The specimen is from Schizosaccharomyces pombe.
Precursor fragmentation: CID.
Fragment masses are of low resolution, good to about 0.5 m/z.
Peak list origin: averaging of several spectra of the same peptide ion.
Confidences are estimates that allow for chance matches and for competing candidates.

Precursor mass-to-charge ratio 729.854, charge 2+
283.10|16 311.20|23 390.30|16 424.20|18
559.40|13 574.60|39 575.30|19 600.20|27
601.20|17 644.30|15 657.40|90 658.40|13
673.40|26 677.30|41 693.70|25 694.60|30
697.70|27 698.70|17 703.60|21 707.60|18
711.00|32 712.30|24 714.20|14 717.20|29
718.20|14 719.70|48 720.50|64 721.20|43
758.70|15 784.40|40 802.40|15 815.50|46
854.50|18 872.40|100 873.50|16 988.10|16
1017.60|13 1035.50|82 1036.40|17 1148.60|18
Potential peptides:
1. YFIYGGTPQQER, 0.99
Modifications: none
Chemical formula: C67H95N17O20
Theoretical neutral mass: 1457.6939 Da
Explained intensity: 55%
Protein's organism: Schizosaccharomyces pombe
Residues whose order the peaks leave open: Y1-F2, G6-T7, P8-R12
Fragment annotation: 283.10 (a2) | 311.20 (b2) | 424.20 (b3) | 559.40 (a4) | 644.30 (b5) | 657.40 (y5) | 658.40 (y5 isotope) | 673.40 (a6) | 720.50 (prec-H2O 2+) | 784.40 (b7-H2O) | 802.40 (b7) | 815.50 (y7) | 854.50 (y8-H2O) | 872.40 (y8) | 873.50 (y8 isotope) | 1017.60 (y9-H2O) | 1035.50 (y9) | 1036.40 (y9 isotope) | 1148.60 (y10)